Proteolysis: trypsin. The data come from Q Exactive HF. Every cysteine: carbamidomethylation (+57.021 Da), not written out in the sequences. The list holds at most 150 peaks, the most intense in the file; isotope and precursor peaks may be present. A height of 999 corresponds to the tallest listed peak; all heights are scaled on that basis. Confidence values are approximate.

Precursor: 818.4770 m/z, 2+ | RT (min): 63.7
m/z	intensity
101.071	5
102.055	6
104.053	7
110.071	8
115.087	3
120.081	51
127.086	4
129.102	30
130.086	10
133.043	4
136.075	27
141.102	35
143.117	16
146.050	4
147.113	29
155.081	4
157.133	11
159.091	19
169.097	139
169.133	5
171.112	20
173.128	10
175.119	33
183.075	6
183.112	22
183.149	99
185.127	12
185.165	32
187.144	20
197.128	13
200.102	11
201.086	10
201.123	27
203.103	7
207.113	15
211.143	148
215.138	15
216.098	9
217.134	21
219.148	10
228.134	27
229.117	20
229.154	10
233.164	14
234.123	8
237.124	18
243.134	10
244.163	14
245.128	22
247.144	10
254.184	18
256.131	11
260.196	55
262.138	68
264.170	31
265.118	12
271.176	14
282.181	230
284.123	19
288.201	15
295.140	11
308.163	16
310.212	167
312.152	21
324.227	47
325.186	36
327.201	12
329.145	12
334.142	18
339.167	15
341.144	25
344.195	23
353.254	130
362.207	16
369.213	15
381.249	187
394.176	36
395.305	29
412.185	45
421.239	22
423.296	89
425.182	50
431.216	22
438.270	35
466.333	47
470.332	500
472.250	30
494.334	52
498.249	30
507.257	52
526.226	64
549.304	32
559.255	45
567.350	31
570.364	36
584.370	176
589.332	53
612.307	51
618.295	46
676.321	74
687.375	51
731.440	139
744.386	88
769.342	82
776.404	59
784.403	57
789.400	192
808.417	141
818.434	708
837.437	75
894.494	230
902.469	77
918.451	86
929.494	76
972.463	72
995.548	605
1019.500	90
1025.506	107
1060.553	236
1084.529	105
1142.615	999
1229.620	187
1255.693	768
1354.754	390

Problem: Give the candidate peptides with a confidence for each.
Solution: APIVLFTYFNPILK (confidence 0.99)

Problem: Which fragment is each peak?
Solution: 1142.62 [y9], 1255.69 [y10], 995.55 [y8], 470.33 [y4], 1354.75 [y11], 282.18 [b3], 894.49 [y7], 381.25 [b4], 584.37 [y5], 310.21 [int. PIV], 211.14 [int. PI], 169.10 [b2], 731.44 [y6], 353.25 [a4], 183.15 [int. PI-CO], 423.30 [int. PIVL], 526.23 [int. TYFN], 260.20 [y2], 494.33 [b5], 120.08 [imm(F)], 425.18 [int. YFN], 324.23 [int. PIL], 466.33 [a5], 559.26 [int. FTYF], 412.19 [int. FTY], 394.18 [int. FTY-H2O], 570.36 [int. PIVLF], 325.19 [int. NPI], 438.27 [int. NPIL], 141.10 [a2], 567.35 [y5-NH3], 264.17 [b3-H2O], 472.25 [int. FNPI], 129.10 [y1-H2O], 147.11 [y1], 136.08 [imm(Y)], 344.20 [int. LFT-H2O], 254.18 [a3], 237.12 [int. TY-CO], 362.21 [int. LFT], 265.12 [int. TY], 130.09 [y1-NH3]

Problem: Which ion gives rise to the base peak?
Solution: Peak m/z 1142.615 -> y9: the last 9 residues (FTYFNPILK), charge 1+.